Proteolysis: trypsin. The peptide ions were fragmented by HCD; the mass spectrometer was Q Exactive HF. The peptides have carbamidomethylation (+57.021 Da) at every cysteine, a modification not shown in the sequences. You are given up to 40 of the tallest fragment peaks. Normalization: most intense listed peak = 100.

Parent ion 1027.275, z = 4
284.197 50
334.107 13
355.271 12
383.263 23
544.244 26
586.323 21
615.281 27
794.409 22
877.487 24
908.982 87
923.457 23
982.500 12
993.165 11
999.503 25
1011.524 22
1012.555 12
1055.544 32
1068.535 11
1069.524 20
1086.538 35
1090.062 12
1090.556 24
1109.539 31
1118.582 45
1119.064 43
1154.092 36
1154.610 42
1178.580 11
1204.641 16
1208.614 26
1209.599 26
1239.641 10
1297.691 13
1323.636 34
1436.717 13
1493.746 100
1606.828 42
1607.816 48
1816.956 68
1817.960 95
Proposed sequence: unidentified
Precursor neutral mass: 4105.071 Da